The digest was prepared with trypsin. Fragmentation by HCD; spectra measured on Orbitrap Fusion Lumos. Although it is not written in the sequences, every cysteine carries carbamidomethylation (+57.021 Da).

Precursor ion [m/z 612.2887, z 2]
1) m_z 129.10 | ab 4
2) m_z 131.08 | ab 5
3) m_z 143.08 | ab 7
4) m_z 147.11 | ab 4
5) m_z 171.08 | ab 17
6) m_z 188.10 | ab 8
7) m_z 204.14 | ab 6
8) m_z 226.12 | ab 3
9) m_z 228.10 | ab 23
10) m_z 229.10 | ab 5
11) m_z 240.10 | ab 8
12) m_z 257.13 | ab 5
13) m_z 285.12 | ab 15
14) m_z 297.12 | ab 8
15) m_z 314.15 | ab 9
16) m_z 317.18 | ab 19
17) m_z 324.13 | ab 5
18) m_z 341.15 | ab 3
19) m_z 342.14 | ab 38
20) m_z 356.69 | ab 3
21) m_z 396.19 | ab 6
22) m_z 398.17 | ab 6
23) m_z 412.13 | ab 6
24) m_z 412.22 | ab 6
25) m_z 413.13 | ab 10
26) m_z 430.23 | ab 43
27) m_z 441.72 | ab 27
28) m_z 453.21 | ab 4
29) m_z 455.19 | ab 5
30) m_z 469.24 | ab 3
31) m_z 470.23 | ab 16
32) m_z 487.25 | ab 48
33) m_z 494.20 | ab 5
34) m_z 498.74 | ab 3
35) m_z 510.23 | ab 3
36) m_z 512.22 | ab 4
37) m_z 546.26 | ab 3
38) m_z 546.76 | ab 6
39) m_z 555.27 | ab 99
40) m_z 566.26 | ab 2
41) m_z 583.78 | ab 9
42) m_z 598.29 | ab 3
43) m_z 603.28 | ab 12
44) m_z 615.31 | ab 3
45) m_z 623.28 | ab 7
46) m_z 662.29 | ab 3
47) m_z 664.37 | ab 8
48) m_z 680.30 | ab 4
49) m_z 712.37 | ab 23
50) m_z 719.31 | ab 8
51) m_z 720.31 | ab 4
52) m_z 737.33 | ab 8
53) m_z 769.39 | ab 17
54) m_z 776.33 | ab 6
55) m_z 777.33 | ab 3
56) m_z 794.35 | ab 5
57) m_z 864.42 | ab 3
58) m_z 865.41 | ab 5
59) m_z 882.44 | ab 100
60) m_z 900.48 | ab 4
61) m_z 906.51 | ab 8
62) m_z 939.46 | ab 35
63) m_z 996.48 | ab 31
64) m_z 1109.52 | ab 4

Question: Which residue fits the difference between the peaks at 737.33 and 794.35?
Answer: gap=57.02; residue=glycine (G); residue mass=57.02

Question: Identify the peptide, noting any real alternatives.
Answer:
  GGP[+15.9949]GGP[+15.9949]GPQGP[+15.9949]P[+15.9949]GK | 0.90

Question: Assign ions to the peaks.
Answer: 129.10 (y(1)-H2O); 143.08 (internal GP[+15.9949]-CO); 147.11 (y(1)); 171.08 (internal GP[+15.9949]); 204.14 (y(2)); 226.12 (internal PQ); 228.10 (b(3)); 257.13 (a(4)); 285.12 (b(4)); 314.15 (a(5)); 317.18 (y(3)); 324.13 (b(5)-H2O); 341.15 (internal P[+15.9949]GGP[+15.9949]); 342.14 (b(5)); 356.69 (y(7)^2+); 396.19 (internal P[+15.9949]GPQ); 398.17 (internal P[+15.9949]GGP[+15.9949]G); 412.22 (y(4)-H2O); 430.23 (y(4)); 441.72 (y(9)^2+); 453.21 (internal P[+15.9949]GPQG); 455.19 (b(6)); 470.23 (y(10)^2+); 487.25 (y(5)); 494.20 (b(7)-H2O); 498.74 (y(11)^2+); 512.22 (b(7)); 546.76 (y(12)-NH3^2+); 555.27 (y(12)^2+); 566.26 (internal P[+15.9949]GPQGP[+15.9949]); 583.78 (y(13)^2+); 598.29 (y(6)-NH3); 603.28 (prec-H2O^2+); 615.31 (y(6)); 712.37 (y(7)); 719.31 (b(9)-H2O); 720.31 (b(9)-NH3); 737.33 (b(9)); 769.39 (y(8)); 776.33 (b(10)-H2O); 777.33 (b(10)-NH3); 794.35 (b(10)); 865.41 (y(9)-NH3); 882.44 (y(9)); 939.46 (y(10)); 996.48 (y(11)); 1109.52 (y(12))

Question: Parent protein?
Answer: Collagen alpha-1(III) chain (COL3A1, P02461), residues 597 to 610.

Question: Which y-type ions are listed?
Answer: y1, y2, y3, y4, y5, y6, y7, y8, y9, y10, y11, y12 and y13.

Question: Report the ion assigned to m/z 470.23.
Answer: At m/z 470.23 the ion is y(10)^2+, which denotes the last 10 residues (GPGPQGPPGK), charge 2+.

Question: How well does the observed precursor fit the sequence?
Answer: Error +4.1 ppm vs. calculated m/z 612.2862.